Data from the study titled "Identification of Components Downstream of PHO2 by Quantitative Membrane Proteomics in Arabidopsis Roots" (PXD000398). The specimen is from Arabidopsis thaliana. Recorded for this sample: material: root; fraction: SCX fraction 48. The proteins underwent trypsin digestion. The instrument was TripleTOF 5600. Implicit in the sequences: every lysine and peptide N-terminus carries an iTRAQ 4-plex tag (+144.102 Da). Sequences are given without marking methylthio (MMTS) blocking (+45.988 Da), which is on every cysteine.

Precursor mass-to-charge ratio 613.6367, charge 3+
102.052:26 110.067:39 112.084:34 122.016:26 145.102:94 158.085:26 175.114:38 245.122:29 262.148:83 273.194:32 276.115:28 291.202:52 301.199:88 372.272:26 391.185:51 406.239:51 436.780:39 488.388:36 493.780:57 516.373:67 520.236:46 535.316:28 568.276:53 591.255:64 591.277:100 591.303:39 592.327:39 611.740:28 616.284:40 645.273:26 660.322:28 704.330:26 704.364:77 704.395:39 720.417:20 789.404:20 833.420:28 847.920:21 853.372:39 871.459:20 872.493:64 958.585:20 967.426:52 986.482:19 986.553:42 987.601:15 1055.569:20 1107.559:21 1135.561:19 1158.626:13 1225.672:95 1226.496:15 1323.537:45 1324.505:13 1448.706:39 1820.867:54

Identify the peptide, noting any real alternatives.
VKPSGDNCLAEESR (prob. 99%)

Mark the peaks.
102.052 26 unknown
110.067 39 unknown
112.084 34 unknown
122.016 26 unknown
145.102 94 unknown
158.085 26 unknown
175.114 38 unknown
245.122 29 y2-NH3
262.148 83 y2
273.194 32 unknown
276.115 28 unknown
291.202 52 unknown
301.199 88 unknown
372.272 26 unknown
391.185 51 unknown
406.239 51 unknown
436.780 39 unknown
488.388 36 a2
493.780 57 b7^2
516.373 67 b2
520.236 46 y4
535.316 28 unknown
568.276 53 b8^2
591.255 64 unknown
591.277 100 y5
591.303 39 unknown
592.327 39 unknown
611.740 28 unknown
616.284 40 unknown
645.273 26 unknown
660.322 28 unknown
704.330 26 unknown
704.364 77 y6
704.395 39 unknown
720.417 20 unknown
789.404 20 unknown
833.420 28 unknown
847.920 21 unknown
853.372 39 unknown
871.459 20 unknown
872.493 64 b6
958.585 20 unknown
967.426 52 unknown
986.482 19 unknown
986.553 42 b7
987.601 15 unknown
1055.569 20 unknown
1107.559 21 a8
1135.561 19 b8
1158.626 13 unknown
1225.672 95 unknown
1226.496 15 y11
1323.537 45 y12
1324.505 13 unknown
1448.706 39 b11
1820.867 54 unknown